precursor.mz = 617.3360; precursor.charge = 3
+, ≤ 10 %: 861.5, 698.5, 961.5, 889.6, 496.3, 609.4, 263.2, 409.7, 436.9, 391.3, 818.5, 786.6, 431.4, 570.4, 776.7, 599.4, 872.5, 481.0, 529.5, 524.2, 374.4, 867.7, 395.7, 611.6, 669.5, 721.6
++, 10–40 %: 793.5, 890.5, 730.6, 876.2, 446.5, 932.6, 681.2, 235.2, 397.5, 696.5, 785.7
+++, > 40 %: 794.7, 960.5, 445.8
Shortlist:
1. VYQVTRAAAPPSLSSFR, probability 0.99
Chemical formula: C83H132N24O24; Mass error: +0.8 ppm; Cleavages seen: 11 of 16; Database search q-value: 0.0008; Taxon: Pogona vitticeps; Residues whose order the peaks leave open: T5-A7, S14-R17
Fragment annotation: 794.7 y15++, 960.5 b9, 793.5 y7, 890.5 y8, 730.6 y14++, 876.2 y16++, 932.6 a9, 681.2 y13++, 235.2 a2, 397.5 y7++, 696.5 y6, 785.7 y15-H2O++, 889.6 b8, 496.3 y4, 609.4 y5, 263.2 b2, 818.5 b7, 481.0 b9++, 529.5 b10++

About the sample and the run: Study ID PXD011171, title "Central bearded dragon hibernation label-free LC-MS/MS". The sample was sourced from Pogona vitticeps. Protease: trypsin. The mass spectrometer was Orbitrap Fusion Lumos. Fragment tolerance: 0.5 m/z.